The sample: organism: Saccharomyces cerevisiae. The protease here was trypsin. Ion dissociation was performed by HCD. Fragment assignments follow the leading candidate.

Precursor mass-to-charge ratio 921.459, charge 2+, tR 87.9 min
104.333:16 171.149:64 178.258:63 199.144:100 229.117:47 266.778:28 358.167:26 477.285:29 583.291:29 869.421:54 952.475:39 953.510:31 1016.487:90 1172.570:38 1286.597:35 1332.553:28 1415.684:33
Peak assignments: y7 869.421, y8 +F 1016.487, y10 +GV 1172.570, y11 +N 1286.597, y12 +E 1415.684, b2 +VV 199.144, a2 171.149, int VE 229.117
Likeliest peptide: VVVEENGVFSNQFM[Oxidation]VK (high)
Theoretical neutral mass: 1840.9029 Da; Share of listed intensity explained: 62%; Bonds covered: 6 of 15; Observed mass: 1840.903 Da; Order not fixed by the main ion series: V3-E4, G7-V8, S10-K16